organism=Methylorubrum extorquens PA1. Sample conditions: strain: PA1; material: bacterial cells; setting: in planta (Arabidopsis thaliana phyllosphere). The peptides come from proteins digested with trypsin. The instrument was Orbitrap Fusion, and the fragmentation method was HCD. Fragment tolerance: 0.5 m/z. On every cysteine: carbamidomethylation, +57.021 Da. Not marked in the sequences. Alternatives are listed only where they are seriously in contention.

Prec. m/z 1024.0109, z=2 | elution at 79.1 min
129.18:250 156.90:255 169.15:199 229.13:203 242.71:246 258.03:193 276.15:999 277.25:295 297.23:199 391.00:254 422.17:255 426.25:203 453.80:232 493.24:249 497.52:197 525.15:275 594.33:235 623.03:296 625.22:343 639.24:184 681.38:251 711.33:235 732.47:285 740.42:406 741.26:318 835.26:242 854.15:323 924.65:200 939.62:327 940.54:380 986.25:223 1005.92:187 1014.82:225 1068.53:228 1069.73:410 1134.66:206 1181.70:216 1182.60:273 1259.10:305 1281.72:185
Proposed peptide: GVANPAEQVLQTVDYAN(+0.98)TR
Estimated probability: 99%
Molecular formula: C87H139N25O32
Theoretical neutral mass: 2046.0018 Da
Error: +2.7 ppm
Share of listed intensity explained: 40%
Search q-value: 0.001
Precursor neutral mass: 2046.007 Da
Ions assigned: 129.18 a2, 156.90 b2, 258.03 y2-H2O, 276.15 y2, 391.00 y3, 422.17 b5-NH3, 493.24 b6-NH3, 625.22 y5, 639.24 b7, 740.42 y6, 940.54 y8, 1014.82 precursor-H2O 2+, 1068.53 y9, 1181.70 y10